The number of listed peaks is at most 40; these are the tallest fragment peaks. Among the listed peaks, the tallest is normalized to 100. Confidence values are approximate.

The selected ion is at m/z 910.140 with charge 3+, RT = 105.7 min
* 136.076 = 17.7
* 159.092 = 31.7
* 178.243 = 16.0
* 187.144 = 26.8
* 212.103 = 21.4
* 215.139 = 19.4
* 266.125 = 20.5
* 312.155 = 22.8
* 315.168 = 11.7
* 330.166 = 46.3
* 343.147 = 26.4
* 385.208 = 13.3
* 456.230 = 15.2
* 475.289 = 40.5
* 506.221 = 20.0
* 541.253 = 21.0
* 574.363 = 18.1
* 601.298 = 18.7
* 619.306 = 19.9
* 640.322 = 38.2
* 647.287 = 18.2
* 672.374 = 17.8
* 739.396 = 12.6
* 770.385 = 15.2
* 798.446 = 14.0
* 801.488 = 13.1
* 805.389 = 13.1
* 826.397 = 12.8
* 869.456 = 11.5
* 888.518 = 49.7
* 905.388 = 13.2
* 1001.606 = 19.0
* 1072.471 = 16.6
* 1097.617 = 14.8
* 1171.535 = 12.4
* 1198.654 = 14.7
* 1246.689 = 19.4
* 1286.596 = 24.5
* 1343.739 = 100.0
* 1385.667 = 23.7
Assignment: ITDMWVFQHQVPGGMISNLVSQLK - high, 99%
Modifications: none
Chemical formula: C123H194N32O34S2
Theoretical neutral mass: 2727.3877 Da
Cleavages seen: 12 of 23
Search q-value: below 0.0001
Neutral mass: 2727.398 Da
Order taken from the database: I1-T2, M4-W5, V6-Q10, G14-M15, N18-L19, S21-K24
Annotation: 159.092 (Imm-W) | 187.144 (a2) | 212.103 (PGG internal) | 215.139 (b2) | 266.125 (QH internal) | 312.155 (b3-H2O) | 315.168 (ISN internal) | 330.166 (b3) | 343.147 (PGGM internal) | 456.230 (PGGMI internal) | 475.289 (y4) | 541.253 (FQHQ internal) | 574.363 (y5) | 647.287 (b5) | 672.374 (y13^2) | 770.385 (b13^2) | 801.488 (y7) | 888.518 (y8) | 1001.606 (y9) | 1246.689 (y12) | 1286.596 (b10) | 1343.739 (y13) | 1385.667 (b11)

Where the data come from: The sample was taken from Moorella thermoacetica ATCC 39073. Experimental condition: strain: ATCC 39073. Digested with trypsin. Acquired on Orbitrap Fusion Lumos with HCD.